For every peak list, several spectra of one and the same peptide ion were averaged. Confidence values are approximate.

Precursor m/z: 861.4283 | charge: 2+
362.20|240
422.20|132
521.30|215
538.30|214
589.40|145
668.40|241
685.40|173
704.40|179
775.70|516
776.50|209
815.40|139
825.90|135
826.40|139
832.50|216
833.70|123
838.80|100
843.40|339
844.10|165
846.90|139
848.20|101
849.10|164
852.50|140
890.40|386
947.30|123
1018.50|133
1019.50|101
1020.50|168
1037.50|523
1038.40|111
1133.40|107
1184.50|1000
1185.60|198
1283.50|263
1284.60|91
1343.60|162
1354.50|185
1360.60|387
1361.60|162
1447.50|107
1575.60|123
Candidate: GNPVAVFFDADNLSQK
Confidence: 99%
Alternative assignments: n/a
Theoretical neutral mass: 1720.8420 Da
Explained intensity: 81%
Source protein: Antisense-enhancing sequence 1 (aes1, Q8NIL3)
Organism: Schizosaccharomyces pombe
Explained peaks: 1184.50 y10, 1037.50 y9, 775.70 y14 2+ or y7, 1360.60 b13, 890.40 y8, 1283.50 y11, 668.40 b7-NH3, 362.20 y3, 832.50 b8, 521.30 b6-NH3, 538.30 b6, 1185.60 y10 iso1, 1354.50 y12, 704.40 y6, 685.40 b7, 1020.50 y9-NH3, 1361.60 b13 iso1, 1343.60 b13-NH3, 589.40 y5, 852.50 parent-H2O 2+, 815.40 b8-NH3, 1018.50 b10, 422.20 b5-NH3, 1575.60 b15, 947.30 b9, 1038.40 y9 iso1, 1447.50 b14, 1133.40 b11, 1019.50 b10 iso1, 1284.60 y11 iso1

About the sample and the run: Source organism: Schizosaccharomyces pombe. Fragment ions were generated by CID. Fragment m/z values are accurate only to about 0.5.